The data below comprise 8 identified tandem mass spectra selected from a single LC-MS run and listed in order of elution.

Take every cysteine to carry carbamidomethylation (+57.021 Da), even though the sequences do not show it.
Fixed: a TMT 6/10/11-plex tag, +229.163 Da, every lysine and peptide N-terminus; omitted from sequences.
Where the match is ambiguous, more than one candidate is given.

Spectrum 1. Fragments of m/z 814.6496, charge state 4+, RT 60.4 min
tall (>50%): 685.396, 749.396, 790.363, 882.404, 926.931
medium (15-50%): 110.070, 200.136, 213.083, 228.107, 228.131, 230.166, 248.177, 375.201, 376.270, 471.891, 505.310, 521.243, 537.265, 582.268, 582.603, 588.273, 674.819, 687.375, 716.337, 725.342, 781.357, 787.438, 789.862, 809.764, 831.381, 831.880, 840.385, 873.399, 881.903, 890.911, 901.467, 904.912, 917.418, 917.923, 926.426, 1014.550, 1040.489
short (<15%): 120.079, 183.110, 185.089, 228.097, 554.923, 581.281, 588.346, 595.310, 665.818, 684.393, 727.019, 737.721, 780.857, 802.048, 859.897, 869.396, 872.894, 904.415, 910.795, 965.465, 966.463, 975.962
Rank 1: ERLENSDSSTTETTAVQVLSEPM[Oxidation]EK
Assignment confidence: very strong
PTMs: oxidation on M23
Calculated mass: 3254.6230 Da
Mass error: -16.5 ppm
Protein: A-kinase anchor protein 13 (Akap13, E9Q394)
Position in protein: 505-529
Species: Mus musculus
Order not shown by the fragments: R2-D7, S8-T10, Q17-L19, S20-E21, P22-M23
Explained peaks:
- 376.270: y1
- 505.310: y2
- 749.396: y4
- 375.201: y4++
- 965.465: y6
- 966.463: y24+++
- 537.265: b7++
- 674.819: b10++
- 725.342: b11++
- 789.862: b12++
- 840.385: b13++
- 890.911: b14++
- 926.426: b15++
- 975.962: b16++
- 588.346: y3-CH4SO
- 685.396: y4-CH4SO
- 901.467: y6-CH4SO
- 1014.550: y7-CH4SO
- 665.818: b10-H2O++
- 716.337: b11-H2O++
- 780.857: b12-H2O++
- 781.357: b12-NH3++
- 831.381: b13-H2O++
- 831.880: b13-NH3++
- 881.903: b14-H2O++
- 917.418: b15-H2O++
- 200.136: int VQ-CO
- 228.131: int VQ
- 230.166: tag ion
- 882.404: b14-H2O++ iso1
- 917.923: b15-H2O++ iso1
- 926.931: b15++ iso1

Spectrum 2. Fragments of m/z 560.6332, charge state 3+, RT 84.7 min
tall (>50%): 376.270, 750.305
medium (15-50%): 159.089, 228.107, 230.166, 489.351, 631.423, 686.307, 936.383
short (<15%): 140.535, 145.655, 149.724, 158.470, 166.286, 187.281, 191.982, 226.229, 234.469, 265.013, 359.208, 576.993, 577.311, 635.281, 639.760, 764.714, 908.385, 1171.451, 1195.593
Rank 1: EM[Oxidation]EDWIAALK
Assignment confidence: very strong
PTMs: oxidation on M2
Calculated mass: 1678.9006 Da
Mass error: -13.6 ppm
Protein: Diacylglycerol kinase delta (Dgkd, E9PUQ8)
Position in protein: 133-142
Species: Mus musculus
Order not shown by the fragments: M2-E3
Explained peaks:
- 376.270: y1
- 489.351: y2
- 631.423: y4
- 359.208: b1
- 635.281: b3
- 750.305: b4
- 936.383: b5
- 686.307: b4-CH4SO
- 908.385: a5
- 159.089: immonium W
- 230.166: tag ion

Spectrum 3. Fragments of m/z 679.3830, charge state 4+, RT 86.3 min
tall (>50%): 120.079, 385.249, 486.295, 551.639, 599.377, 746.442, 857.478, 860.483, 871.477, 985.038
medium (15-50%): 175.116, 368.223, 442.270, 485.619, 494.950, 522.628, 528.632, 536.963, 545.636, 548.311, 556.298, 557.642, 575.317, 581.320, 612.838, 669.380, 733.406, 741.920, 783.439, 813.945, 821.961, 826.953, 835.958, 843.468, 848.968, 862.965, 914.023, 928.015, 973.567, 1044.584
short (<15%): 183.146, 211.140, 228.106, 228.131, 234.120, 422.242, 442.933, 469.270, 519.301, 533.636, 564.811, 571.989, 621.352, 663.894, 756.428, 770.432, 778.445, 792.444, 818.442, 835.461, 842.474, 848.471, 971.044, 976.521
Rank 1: RIGTADRELIQTSALNFLTPLR
Assignment confidence: very strong
PTMs: only the fixed ones
Calculated mass: 2713.5442 Da
Mass error: -15.2 ppm
Protein: Endophilin-B1 (Sh3glb1, Q9JK48)
Position in protein: 127-148
Species: Mus musculus
Order not shown by the fragments: R1-D6, R7-E8, I10-Q11, P20-L21
Explained peaks:
- 175.116: y1
- 385.249: y3
- 486.295: y4
- 599.377: y5
- 746.442: y6
- 860.483: y7
- 973.567: y8
- 843.468: b6
- 422.242: b6++
- 564.811: b8++
- 621.352: b9++
- 741.920: b11++
- 494.950: b11+++
- 792.444: b12++
- 528.632: b12+++
- 835.958: b13++
- 557.642: b13+++
- 871.477: b14++
- 581.320: b14+++
- 928.015: b15++
- 985.038: b16++
- 368.223: y3-NH3
- 469.270: y4-NH3
- 842.474: y7-H2O
- 556.298: b8-NH3++
- 612.838: b9-NH3++
- 669.380: b10-NH3++
- 733.406: b11-NH3++
- 783.439: b12-H2O++
- 826.953: b13-H2O++
- 862.965: b14-NH3++
- 976.521: b16-NH3++
- 183.146: int PL-CO
- 211.140: int PL
- 228.131: int LN
- 120.079: immonium F

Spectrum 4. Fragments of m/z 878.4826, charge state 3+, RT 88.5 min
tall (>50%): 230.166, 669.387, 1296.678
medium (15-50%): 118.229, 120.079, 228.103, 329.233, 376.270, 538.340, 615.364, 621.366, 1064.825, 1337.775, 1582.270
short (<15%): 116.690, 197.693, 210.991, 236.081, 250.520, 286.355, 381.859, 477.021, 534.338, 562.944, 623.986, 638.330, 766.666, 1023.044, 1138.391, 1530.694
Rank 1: VLFEKFDPGSTGYISTGK
Assignment confidence: strong
PTMs: only the fixed ones
Calculated mass: 2632.4721 Da
Mass error: -17.5 ppm
Protein: Rhomboid-related protein 3 (Rhbdl3, P58873)
Position in protein: 41-58
Species: Mus musculus
Order not shown by the fragments: L2-F3, E4-K5, F6-D7, P8-I14, T16-G17
Explained peaks:
- 376.270: y1
- 534.338: y3
- 621.366: y4
- 1296.678: y11
- 1023.044: y15++
- 329.233: b1
- 538.340: b5++
- 1337.775: b7
- 669.387: b7++
- 120.079: immonium F
- 230.166: tag ion

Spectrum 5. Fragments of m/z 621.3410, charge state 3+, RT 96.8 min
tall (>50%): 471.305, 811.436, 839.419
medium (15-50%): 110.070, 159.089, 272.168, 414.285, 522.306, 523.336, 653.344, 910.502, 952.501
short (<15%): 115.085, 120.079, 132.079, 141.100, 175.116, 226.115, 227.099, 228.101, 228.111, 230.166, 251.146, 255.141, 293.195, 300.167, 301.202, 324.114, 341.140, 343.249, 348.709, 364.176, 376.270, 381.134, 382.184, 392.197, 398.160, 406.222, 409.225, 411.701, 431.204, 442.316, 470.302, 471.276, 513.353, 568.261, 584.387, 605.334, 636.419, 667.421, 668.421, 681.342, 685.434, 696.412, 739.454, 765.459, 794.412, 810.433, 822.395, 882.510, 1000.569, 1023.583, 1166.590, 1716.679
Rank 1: ALGPQDVLWMLHPR
Assignment confidence: very strong
PTMs: only the fixed ones
Calculated mass: 1861.0235 Da
Mass error: -12.0 ppm
Order not shown by the fragments: P4-Q5
Explained peaks:
- 175.116: y1
- 272.168: y2
- 409.225: y3
- 522.306: y4
- 653.344: y5
- 839.419: y6
- 952.501: y7
- 1166.590: y9
- 301.202: b1
- 414.285: b2
- 471.305: b3
- 696.412: b5
- 811.436: b6
- 910.502: b7
- 1023.583: b8
- 255.141: y2-NH3
- 392.197: y3-NH3
- 822.395: y6-NH3
- 411.701: y6-NH3++
- 794.412: b6-NH3
- 668.421: a5
- 882.510: a7
- 226.115: int PQ
- 251.146: int LH
- 300.167: int LW
- 341.140: int PQD
- 382.184: int MLH
- 398.160: int GPQD
- 431.204: int LWM
- 568.261: int WMLH
- 110.070: immonium H
- 159.089: immonium W
- 230.166: tag ion

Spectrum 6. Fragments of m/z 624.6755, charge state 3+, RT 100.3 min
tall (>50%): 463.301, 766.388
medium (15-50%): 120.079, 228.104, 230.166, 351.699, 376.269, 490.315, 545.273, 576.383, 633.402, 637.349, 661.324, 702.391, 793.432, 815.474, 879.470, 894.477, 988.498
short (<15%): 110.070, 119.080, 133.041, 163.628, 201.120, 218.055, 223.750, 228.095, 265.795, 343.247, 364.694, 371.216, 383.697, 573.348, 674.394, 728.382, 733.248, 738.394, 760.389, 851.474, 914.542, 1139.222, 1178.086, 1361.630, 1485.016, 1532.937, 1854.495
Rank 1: LFM[Oxidation]ELVTCGLSK
Assignment confidence: very strong
PTMs: oxidation on M3
Calculated mass: 1871.0302 Da
Mass error: -13.6 ppm
Protein: Small ribosomal subunit protein mS31 (Mrps31, Q61733)
Position in protein: 338-349
Species: Mus musculus
Order not shown by the fragments: none
Explained peaks:
- 376.269: y1
- 463.301: y2
- 576.383: y3
- 633.402: y4
- 793.432: y5
- 894.477: y6
- 343.247: b1
- 490.315: b2
- 637.349: b3
- 766.388: b4
- 879.470: b5
- 573.348: b3-CH4SO
- 702.391: b4-CH4SO
- 815.474: b5-CH4SO
- 914.542: b6-CH4SO
- 738.394: a4
- 851.474: a5
- 201.120: int VT
- 218.055: int CG
- 120.079: immonium F
- 133.041: immonium C(cam)
- 230.166: tag ion

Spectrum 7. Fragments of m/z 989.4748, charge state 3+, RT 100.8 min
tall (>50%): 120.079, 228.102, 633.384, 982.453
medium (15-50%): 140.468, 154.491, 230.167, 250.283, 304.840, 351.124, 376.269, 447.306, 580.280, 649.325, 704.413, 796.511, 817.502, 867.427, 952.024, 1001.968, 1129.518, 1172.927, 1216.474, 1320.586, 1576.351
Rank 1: TSSSGFADFTSFGNEEQQLAWAK
Assignment confidence: strong
PTMs: only the fixed ones
Calculated mass: 2965.4500 Da
Mass error: -16.0 ppm
Protein: Epidermal growth factor receptor substrate 15-like 1 (Eps15l1, Q60902)
Position in protein: 850-872
Species: Mus musculus
Order not shown by the fragments: T1-G5, F6-A7, T10-Q18
Explained peaks:
- 376.269: y1
- 447.306: y2
- 633.384: y3
- 704.413: y4
- 817.502: y5
- 649.325: b5
- 867.427: b7
- 982.453: b8
- 1129.518: b9
- 120.079: immonium F
- 230.167: tag ion

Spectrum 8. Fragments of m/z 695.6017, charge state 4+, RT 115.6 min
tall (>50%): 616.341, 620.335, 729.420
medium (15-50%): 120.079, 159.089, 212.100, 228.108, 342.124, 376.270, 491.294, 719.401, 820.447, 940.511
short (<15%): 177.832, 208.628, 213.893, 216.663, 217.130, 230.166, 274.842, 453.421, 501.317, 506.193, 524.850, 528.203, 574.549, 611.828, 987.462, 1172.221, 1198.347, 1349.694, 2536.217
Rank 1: SLADLPNFTPFPDEWTVEDK
Assignment confidence: strong
PTMs: only the fixed ones
Calculated mass: 2778.4158 Da
Mass error: -13.7 ppm
Order not shown by the fragments: S1-A3, P6-N7, F8-W15
Explained peaks:
- 376.270: y1
- 491.294: y2
- 620.335: y3
- 719.401: y4
- 820.447: y5
- 501.317: b3
- 616.341: b4
- 729.420: b5
- 940.511: b7
- 212.100: int PN
- 342.124: int PDE
- 528.203: int PDEW
- 120.079: immonium F
- 159.089: immonium W
- 230.166: tag ion

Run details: Sample from Mus musculus. Sample conditions: run type: fraction series; material: striatum; mixed conditions: vehicle + L-dopa and sitagliptin + L-dopa; fraction: fraction 03. Digested with trypsin. Instrument and fragmentation method: Orbitrap Exploris 240, HCD.